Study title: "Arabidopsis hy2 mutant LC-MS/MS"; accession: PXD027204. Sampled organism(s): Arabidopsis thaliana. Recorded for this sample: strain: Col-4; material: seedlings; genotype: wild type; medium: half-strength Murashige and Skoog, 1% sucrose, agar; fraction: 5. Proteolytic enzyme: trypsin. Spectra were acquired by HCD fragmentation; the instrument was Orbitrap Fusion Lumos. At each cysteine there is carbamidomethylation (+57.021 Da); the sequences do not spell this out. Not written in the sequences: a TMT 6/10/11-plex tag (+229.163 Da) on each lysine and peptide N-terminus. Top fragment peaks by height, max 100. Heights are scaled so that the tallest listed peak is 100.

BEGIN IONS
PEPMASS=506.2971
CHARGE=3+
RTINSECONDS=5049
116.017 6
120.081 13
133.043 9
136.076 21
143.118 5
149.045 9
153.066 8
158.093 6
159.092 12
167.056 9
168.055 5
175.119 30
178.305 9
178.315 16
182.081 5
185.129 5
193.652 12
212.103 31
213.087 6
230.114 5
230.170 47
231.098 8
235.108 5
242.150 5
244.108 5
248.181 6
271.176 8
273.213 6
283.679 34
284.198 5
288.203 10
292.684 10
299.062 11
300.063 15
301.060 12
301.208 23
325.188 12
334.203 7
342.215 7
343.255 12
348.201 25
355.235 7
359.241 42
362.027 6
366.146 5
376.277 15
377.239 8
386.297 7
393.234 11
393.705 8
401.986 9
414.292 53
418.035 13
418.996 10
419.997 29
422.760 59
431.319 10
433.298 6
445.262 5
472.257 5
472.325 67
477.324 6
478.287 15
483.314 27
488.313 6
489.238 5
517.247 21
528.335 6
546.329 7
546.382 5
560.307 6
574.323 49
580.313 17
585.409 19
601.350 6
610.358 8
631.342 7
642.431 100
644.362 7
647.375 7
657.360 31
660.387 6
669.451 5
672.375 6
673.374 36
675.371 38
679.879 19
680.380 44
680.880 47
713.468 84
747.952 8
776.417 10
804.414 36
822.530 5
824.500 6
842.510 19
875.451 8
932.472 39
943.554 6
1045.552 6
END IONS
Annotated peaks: 175.12 is y1 +R, 288.20 is y2 +L, 359.24 is y3 +A, 472.33 is y4 +L, 585.41 is y5 +L, 642.43 is y6 +G, 713.47 is y7 +A, 842.51 is y8 +E, 943.55 is y9 +T, 301.21 is b1 +A, 414.29 is b2 +I, 574.32 is b3 +C, 675.37 is b4 +T, 804.41 is b5 +E, 875.45 is b6 +A, 932.47 is b7 +G, 1045.55 is b8 +L, 158.09 is y1-NH3, 271.18 is y2-NH3, 342.22 is y3-NH3, 824.50 is y8-H2O, 657.36 is b4-H2O, 273.21 is a1, 386.30 is a2, 546.33 is a3, 647.38 is a4, 776.42 is a5, 185.13 is internal-LA, 213.09 is internal-TE-H2O, 231.10 is internal-TE, 242.15 is internal-AGL, 284.20 is internal-GLL, 355.24 is internal-AGLL, 133.04 is imm C(cam), 230.17 is intact tag
Top candidate: AICTEAGLLALR, probability 99%
Elemental formula: C63[13C]4H118N17[15N]O19S
Theoretical neutral mass: 1515.8646 Da
Mass error: +3.2 ppm
Intensity explained: 49%
Backbone bonds with an ion: 11 of 11
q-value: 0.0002
Order not shown by the fragments: none